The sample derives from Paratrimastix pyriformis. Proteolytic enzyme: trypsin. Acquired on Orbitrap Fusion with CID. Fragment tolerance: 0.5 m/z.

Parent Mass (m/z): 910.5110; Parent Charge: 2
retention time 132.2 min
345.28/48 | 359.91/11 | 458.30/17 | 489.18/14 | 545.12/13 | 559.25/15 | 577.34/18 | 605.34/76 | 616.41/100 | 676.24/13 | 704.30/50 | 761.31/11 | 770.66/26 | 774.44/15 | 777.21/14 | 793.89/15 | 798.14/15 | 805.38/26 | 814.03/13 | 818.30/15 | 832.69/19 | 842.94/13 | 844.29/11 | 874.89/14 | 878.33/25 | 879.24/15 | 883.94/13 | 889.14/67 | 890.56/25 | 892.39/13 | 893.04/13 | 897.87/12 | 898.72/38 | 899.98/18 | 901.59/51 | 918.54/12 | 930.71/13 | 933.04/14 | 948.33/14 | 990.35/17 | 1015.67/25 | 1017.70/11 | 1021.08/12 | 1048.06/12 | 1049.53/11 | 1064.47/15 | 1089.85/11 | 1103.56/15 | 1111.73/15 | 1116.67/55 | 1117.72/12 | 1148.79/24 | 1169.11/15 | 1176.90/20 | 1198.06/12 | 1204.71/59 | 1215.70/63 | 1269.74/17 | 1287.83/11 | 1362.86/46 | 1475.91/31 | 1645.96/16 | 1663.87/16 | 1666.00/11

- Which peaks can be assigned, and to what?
  b1 345.28; b2 458.30; a3 577.34; b3 605.34; y6 616.41; b4 704.30; b5 805.38; p-H2O++ 901.59; y10 1015.67; y11 1116.67; y11 M+1 1117.72; b9 1204.71; y12 1215.70; y13 1362.86; y14 1475.91; b14 1645.96

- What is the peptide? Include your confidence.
  [TMT6plex]-DLFVTGNLDAASLVR [secure, 99%]